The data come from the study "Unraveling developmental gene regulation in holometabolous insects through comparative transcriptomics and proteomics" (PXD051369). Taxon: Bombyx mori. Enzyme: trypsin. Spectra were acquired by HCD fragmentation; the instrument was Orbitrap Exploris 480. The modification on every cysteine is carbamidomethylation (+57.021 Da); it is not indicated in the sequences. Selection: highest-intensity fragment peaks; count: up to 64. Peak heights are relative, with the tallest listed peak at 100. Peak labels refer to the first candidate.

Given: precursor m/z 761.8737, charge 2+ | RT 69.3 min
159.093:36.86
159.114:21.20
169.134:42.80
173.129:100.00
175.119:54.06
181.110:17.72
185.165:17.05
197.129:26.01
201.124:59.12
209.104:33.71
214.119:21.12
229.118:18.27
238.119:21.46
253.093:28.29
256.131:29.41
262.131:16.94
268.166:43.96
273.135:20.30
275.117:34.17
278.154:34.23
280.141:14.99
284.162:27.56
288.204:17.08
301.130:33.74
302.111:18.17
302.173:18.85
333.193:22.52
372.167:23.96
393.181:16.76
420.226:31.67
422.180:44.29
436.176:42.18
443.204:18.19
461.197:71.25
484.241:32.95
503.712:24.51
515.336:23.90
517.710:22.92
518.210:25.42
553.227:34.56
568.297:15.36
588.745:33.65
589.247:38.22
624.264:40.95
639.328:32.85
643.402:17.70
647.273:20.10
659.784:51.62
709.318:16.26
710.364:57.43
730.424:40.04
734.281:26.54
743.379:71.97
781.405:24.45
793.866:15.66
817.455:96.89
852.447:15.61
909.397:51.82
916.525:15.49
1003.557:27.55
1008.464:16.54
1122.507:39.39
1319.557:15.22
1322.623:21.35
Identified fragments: y6 at 709.318 | y8 +AE at 909.397 | y9 +V at 1008.464 | y10 +N at 1122.507 | y12 +TV at 1322.623 | b2 +TV at 201.124 | b3 +T at 302.173 | b3-H2O at 284.162 | a2 at 173.129
Plausible peptides:
1. TVTVNVAEDEFGNK | 0.90
Molecular formula: C65H103N17O25 | Monoisotopic mass: 1521.7311 Da | Precursor mass error: +1.1 ppm | Intensity explained: 17% | Bonds covered: 6 of 13 | Species: Bombyx mori | Residues whose order the peaks leave open: T1-V2, A7-E8, D9-K14